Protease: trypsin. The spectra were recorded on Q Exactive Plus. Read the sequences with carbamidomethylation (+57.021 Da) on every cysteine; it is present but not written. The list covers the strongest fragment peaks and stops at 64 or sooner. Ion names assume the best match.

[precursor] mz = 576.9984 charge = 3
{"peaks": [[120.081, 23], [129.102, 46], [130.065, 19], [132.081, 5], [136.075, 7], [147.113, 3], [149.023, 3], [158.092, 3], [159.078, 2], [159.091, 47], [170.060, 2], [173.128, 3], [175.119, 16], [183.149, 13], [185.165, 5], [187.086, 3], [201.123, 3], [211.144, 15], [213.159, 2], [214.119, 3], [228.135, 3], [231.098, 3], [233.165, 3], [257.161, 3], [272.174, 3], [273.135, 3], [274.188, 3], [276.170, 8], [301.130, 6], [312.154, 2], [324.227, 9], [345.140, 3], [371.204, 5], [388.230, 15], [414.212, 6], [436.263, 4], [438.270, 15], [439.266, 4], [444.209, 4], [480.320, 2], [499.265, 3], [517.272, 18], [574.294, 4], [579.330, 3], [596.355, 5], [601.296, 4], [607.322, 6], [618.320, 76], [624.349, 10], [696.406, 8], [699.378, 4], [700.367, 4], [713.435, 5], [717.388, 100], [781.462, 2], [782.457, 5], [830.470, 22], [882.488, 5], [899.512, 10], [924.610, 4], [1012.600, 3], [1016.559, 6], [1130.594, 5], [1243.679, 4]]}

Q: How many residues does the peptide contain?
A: A total of 14 residues.

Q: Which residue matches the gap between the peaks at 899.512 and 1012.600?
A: The separation is 113.088, consistent with leucine or isoleucine (L/I) at residue mass 113.084.

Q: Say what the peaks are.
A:
y1 175.12
y2 274.19
y3 388.23
y4 517.27
y5 618.32
y6 717.39
y7 830.47
y8 1016.56
y9 1130.59
y10 1243.68
b2 276.17
b6 713.44
b7 899.51
b8 1012.60
y1-NH3 158.09
y2-NH3 257.16
y3-NH3 371.20
y4-H2O 499.27
y5-NH3 601.30
y6-H2O 699.38
y6-NH3 700.37
y13-H2O(2+) 782.46
b6-NH3 696.41
b7-NH3 882.49
VT-CO internal 173.13
PL-CO internal 183.15
LV-CO internal 185.17
VT internal 201.12
PL internal 211.14
LV internal 213.16
NV internal 214.12
LN internal 228.14
TE internal 231.10
NW-CO internal 273.14
NW internal 301.13
PLL internal 324.23
TEN internal 345.14
LNW internal 414.21
PLLN internal 438.27
VTEN internal 444.21
PLLNW internal 624.35
immonium F 120.08
immonium W 159.09

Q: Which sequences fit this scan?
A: {"FKPLLNWLVTENVR": "98%"}